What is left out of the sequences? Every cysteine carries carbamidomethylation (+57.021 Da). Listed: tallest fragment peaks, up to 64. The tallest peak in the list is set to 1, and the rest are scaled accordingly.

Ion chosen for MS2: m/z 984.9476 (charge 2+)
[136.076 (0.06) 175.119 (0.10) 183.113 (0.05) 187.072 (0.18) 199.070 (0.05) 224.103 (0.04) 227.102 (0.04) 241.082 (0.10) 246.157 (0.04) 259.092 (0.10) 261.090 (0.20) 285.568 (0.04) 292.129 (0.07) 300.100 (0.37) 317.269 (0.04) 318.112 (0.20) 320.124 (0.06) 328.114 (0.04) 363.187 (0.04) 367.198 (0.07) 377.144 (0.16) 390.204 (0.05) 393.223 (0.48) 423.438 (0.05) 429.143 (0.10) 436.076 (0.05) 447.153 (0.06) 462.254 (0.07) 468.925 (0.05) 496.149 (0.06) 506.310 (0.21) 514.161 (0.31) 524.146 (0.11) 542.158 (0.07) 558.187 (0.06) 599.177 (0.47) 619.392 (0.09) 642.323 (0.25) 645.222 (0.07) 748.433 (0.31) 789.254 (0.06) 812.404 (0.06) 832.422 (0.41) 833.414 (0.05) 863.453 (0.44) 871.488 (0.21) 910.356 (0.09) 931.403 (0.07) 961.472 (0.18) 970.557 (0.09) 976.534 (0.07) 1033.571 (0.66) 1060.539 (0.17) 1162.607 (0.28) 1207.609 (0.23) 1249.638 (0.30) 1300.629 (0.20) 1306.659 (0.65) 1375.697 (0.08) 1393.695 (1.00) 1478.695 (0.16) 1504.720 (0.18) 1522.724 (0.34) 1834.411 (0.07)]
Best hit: EGMEESGSEGLDELIFAR, probability 0.99
Modifications: none | Formula: C82H129N21O33S | Calculated mass: 1967.8782 Da | Precursor mass error: +1.2 ppm | Backbone bonds with an ion: 16 of 17 | Protein: Cytosolic non-specific dipeptidase (CNDP2, Q96KP4) | Taxon: Homo sapiens | Precursor neutral mass: 1967.881 Da | Stretches of unproven order: E1-G2
Peak labels: 175.119 = y1, 187.072 = b2, 241.082 = internal EE-H2O, 246.157 = y2, 259.092 = internal EE, 261.090 = internal ME, 300.100 = b3-H2O, 318.112 = b3, 393.223 = y3, 429.143 = b4-H2O, 447.153 = b4, 506.310 = y4, 558.187 = b5-H2O, 619.392 = y5, 645.222 = b6-H2O, 748.433 = y6, 863.453 = y7, 976.534 = y8, 1033.571 = y9, 1162.607 = y10, 1249.638 = y11, 1306.659 = y12, 1375.697 = y13-H2O, 1393.695 = y13, 1504.720 = y14-H2O, 1522.724 = y14

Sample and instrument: In terms of species, the sample is from Homo sapiens. Recorded for this sample: run type: fraction series; strain: Hep3B; material: cells; health: hepatocellular carcinoma; method: Q Exactive, data-dependent LC-MS/MS; fraction: fraction 22. Tandem mass spectra were obtained by HCD.